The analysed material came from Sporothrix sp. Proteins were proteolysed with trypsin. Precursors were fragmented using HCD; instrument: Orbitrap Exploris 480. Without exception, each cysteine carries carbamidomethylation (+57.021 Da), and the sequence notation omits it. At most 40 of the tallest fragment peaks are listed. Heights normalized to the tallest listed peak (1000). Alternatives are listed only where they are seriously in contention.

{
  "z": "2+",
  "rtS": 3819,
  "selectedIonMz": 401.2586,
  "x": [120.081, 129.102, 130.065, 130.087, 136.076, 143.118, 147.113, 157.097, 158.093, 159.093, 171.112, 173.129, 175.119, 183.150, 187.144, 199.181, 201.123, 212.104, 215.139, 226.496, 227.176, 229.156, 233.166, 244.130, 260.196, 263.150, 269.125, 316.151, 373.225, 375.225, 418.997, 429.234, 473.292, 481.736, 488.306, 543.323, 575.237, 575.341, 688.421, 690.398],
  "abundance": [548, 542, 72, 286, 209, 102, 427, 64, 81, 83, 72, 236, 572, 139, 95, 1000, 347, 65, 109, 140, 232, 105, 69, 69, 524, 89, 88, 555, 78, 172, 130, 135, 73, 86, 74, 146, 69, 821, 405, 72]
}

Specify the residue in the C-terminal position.
Lysine, K.

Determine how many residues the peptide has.
7 residues.

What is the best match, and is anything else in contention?
LLSLDLK
Certainty: firm

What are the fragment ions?
- 147.113: y1
- 260.196: y2
- 375.225: y3
- 488.306: y4
- 575.341: y5
- 688.421: y6
- 227.176: b2
- 129.102: y1-H2O
- 130.087: y1-NH3
- 199.181: a2
- 173.129: internal-LS-CO
- 201.123: internal-LS
- 316.151: internal-SLD
- 429.234: internal-LSLD

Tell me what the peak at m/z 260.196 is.
For m/z 260.196, the assignment is y2: the last 2 residues (LK), charge 1+.

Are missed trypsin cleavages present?
No missed sites.

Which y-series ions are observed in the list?
y1, y2, y3, y4, y5 and y6.